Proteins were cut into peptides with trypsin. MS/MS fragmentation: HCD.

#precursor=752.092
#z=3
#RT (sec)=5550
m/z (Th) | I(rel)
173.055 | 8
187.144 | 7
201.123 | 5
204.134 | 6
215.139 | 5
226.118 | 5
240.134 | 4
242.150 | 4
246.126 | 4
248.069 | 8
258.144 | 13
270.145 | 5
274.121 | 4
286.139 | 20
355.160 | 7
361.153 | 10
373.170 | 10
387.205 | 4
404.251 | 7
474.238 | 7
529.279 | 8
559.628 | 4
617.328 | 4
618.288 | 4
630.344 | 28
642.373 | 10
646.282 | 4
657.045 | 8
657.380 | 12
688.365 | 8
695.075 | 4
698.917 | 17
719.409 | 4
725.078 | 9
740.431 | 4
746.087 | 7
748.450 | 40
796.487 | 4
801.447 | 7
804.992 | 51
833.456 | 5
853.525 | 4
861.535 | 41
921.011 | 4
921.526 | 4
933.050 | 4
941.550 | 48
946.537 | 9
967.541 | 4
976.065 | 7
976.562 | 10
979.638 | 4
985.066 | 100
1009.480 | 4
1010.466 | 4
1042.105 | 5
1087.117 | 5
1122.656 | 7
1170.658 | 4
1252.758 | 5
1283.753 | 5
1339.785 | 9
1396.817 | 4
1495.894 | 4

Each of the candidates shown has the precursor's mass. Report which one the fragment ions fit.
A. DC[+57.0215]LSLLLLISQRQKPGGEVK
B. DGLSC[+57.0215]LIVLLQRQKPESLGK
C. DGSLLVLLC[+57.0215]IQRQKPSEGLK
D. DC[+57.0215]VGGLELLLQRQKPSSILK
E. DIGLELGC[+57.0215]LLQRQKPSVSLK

Option B. Looking at matched b and y ions, we get 0 for A, 17 for B, 7 for C, 1 for D and 2 for E.

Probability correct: 99%
What each peak is:
  173.055 b(2)
  201.123 internal-LS
  204.134 y(2)
  242.150 internal-LQ
  246.126 internal-C[+57.0215]L-CO
  248.069 internal-SC[+57.0215]
  258.144 a(3)
  274.121 internal-C[+57.0215]L
  286.139 b(3)
  355.160 b(4)-H2O
  361.153 internal-LSC[+57.0215]
  373.170 b(4)
  387.205 internal-C[+57.0215]LI
  404.251 y(4)
  474.238 internal-LSC[+57.0215]L
  618.288 a(6)
  630.344 y(6)
  642.373 y(11) 2+
  646.282 b(6)
  657.045 y(17) 3+
  657.380 y(17) 3+ 13C
  698.917 y(12) 2+
  740.431 y(7)-H2O
  746.087 prec-H2O 3+
  748.450 y(13) 2+
  804.992 y(14) 2+
  861.535 y(15) 2+
  941.550 y(16) 2+
  976.065 y(17)-H2O 2+
  976.562 y(17)-H2O 2+ 13C
  985.066 y(17) 2+
  1170.658 y(10)
  1396.817 y(12)
  1495.894 y(13)